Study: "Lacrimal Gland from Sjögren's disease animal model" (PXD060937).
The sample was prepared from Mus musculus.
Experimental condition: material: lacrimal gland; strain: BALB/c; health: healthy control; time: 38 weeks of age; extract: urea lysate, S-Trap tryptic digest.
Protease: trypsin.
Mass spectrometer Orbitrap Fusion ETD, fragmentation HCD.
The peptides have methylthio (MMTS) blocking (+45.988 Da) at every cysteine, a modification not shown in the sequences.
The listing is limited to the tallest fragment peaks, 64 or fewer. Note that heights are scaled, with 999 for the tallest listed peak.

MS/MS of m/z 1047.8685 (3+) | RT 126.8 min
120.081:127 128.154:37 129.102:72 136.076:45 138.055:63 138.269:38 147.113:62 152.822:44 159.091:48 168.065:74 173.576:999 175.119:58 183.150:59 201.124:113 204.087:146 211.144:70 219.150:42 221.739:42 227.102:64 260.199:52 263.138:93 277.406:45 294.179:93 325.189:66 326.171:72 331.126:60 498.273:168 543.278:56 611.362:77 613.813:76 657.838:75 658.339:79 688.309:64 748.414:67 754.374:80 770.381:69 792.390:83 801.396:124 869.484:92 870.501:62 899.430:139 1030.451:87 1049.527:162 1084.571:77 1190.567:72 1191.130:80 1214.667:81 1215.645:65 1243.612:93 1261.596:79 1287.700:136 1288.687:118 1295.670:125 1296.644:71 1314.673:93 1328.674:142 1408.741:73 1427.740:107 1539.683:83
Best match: RTGPAATTLSDTAAAESLVDSSEVTVIGFFK (0.90)
Theoretical neutral mass: 3140.5877 Da
Bonds covered: 10 of 30
Source protein: Protein disulfide-isomerase (P4hb, P09103)
Location: 134-164
Stretches of unproven order: R1-L9, S10-A13, A15-S17, D20-V26, G28-F29
Explained peaks:
ion	m/z
y4	498.273
y12	1328.674
immonium F	120.081
b17++	801.396
y13	1427.740
b14	1314.673
y2	294.179
b13	1243.612
b9	869.484
b17-H2O++	792.390
b14++ isotope	658.339
y5	611.362
b13-NH3++	613.813
b14++	657.838
y1-H2O	129.102
b14-H2O	1296.644
y1	147.113